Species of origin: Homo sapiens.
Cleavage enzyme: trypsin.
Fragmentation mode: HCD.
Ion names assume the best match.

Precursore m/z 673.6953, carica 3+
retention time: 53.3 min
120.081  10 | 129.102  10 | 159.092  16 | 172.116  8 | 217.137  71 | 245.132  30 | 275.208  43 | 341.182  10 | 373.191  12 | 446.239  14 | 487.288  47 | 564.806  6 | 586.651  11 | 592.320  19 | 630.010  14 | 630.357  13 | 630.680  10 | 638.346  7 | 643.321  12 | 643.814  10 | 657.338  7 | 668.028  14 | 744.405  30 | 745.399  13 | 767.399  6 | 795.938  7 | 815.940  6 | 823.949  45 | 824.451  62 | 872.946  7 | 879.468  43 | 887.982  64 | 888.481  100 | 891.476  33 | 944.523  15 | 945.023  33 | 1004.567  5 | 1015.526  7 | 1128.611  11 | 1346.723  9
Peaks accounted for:
| m/z | ion |
|---|---|
| 120.081 | Imm-F |
| 129.102 | y1-18 |
| 159.092 | Imm-W |
| 217.137 | a2 |
| 245.132 | b2 |
| 275.208 | y2 |
| 341.182 | int. PDK |
| 373.191 | b3 |
| 446.239 | y7^2 |
| 487.288 | y4 |
| 564.806 | b10^2 |
| 592.320 | y15^3 |
| 638.346 | b11^2 |
| 657.338 | b6 |
| 668.028 | p-17^3 |
| 744.405 | y6 |
| 823.949 | y14^2 |
| 824.451 | y14^2 isotope |
| 872.946 | b15^2 |
| 879.468 | y15-17^2 |
| 887.982 | y15^2 |
| 888.481 | y15^2 isotope |
| 891.476 | y7 |
| 944.523 | y16^2 |
| 945.023 | y16^2 isotope |
| 1004.567 | y8 |
| 1015.526 | b9 |
| 1128.611 | b10 |
| 1346.723 | b12 |
Rank 1: MLQGNLKETLFAWPDKK
How sure: 0.99
Alternatives: -
Elemental formula: C93H147N23O25S; Calculated monoisotopic mass: 2018.0659 Da; Intensity explained: 88%; Bond coverage: 10 of 16; Protein match: Cysteine dioxygenase type 1 (CDO1, Q16878); Residues: 97-113; Taxon: Homo sapiens; Neutral mass: 2018.064 Da; Order not shown by the fragments: G4-L6, K7-T9, P14-D15